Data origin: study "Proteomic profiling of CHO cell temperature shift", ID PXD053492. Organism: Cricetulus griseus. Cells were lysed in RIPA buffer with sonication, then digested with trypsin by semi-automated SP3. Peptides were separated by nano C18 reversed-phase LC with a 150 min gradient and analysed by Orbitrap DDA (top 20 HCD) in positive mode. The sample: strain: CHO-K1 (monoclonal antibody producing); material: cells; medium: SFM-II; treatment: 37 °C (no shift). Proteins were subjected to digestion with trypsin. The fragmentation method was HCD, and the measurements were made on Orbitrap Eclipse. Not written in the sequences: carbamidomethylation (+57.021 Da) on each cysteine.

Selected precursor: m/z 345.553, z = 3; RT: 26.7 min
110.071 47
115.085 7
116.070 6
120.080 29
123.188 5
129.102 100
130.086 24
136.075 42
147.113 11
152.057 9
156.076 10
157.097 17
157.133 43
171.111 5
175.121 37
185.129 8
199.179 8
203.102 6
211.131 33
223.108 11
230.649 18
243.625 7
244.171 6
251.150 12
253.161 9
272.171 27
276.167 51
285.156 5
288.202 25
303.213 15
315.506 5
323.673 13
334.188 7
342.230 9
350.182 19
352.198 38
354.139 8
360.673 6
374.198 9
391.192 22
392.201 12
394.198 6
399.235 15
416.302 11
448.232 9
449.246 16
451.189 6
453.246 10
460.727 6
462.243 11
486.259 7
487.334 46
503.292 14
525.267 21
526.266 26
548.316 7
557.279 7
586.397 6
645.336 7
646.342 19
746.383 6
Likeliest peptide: HLTPVAIKR (very strong, 99%)
Formula: C47H83N15O11
Bonds covered: 7 of 8
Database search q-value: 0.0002
Measured neutral mass: 1033.637 Da
Stretches of unproven order: H1-L2
Peak identities: 110.071 imm(H) | 175.121 y(1) | 244.171 y(4)(2+) | 251.150 b(2) | 303.213 y(2) | 334.188 b(3)-H2O | 342.230 y(6)(2+) | 352.198 b(3) | 416.302 y(3) | 449.246 b(4) | 487.334 y(4) | 548.316 b(5) | 586.397 y(5)